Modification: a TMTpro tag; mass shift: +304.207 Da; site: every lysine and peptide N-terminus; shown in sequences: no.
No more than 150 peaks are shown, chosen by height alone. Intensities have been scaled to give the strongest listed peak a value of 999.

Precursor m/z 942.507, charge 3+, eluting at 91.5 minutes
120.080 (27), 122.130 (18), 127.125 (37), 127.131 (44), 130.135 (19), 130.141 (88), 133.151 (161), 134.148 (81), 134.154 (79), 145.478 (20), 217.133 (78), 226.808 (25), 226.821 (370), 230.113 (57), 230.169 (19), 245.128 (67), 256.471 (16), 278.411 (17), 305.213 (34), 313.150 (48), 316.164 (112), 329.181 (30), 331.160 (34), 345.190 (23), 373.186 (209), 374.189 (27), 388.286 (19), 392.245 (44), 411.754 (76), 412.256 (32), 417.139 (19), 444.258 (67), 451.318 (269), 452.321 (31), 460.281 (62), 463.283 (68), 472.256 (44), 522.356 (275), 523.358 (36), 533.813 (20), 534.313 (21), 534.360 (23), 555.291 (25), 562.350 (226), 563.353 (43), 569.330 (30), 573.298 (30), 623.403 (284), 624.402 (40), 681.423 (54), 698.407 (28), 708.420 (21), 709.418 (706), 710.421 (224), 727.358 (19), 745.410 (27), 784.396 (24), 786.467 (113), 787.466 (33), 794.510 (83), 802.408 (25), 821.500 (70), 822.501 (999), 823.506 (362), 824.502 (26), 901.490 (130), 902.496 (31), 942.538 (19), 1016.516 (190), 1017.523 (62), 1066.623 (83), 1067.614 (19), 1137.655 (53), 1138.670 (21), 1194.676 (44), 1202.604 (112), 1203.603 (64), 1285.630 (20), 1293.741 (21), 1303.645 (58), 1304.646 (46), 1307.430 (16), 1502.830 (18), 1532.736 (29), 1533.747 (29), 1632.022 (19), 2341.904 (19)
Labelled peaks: 120.080 [immonium F], 127.125 [reporter ion], 127.131 [reporter ion], 130.135 [reporter ion], 130.141 [reporter ion], 133.151 [reporter ion], 134.148 [reporter ion], 134.154 [reporter ion], 217.133 [int(PF-CO)], 230.113 [int(TQ)], 245.128 [int(PF)], 305.213 [intact tag], 313.150 [int(TQT-H2O)], 316.164 [int(PFA)], 329.181 [int(VTQ)], 331.160 [int(TQT)], 373.186 [int(PFAG)], 374.189 [int(PFAG) M+1], 392.245 [b1], 417.139 [int(WDD)], 451.318 [y1], 452.321 [y1 M+1], 463.283 [b2], 472.256 [int(PFAGV)], 522.356 [y2], 523.358 [y2 M+1], 534.360 [a3], 562.350 [b3], 563.353 [b3 M+1], 573.298 [int(PFAGVT)], 623.403 [y3], 624.402 [y3 M+1], 681.423 [a4], 709.418 [b4], 710.421 [b4 M+1], 786.467 [y4], 787.466 [y4 M+1], 794.510 [a5], 822.501 [b5], 823.506 [b5 M+1], 824.502 [b5 M+2], 901.490 [y5], 902.496 [y5 M+1], 1016.516 [y6], 1017.523 [y6 M+1], 1066.623 [b7], 1137.655 [b8], 1194.676 [b9], 1202.604 [y7], 1203.603 [y7 M+1], 1285.630 [y8-H2O], 1293.741 [b10], 1303.645 [y8], 1304.646 [y8 M+1], 1532.736 [y10], 1533.747 [y10 M+1]
Leading candidate: SAVFIPFAGVTQTWDDYTAK, probability 65%; SAVFLPFAGVTQTWDDYTAK, probability 35%
Measured neutral mass: 2824.499 Da

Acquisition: The sample was digested using trypsin. Tandem mass spectra were obtained on Orbitrap Fusion Lumos.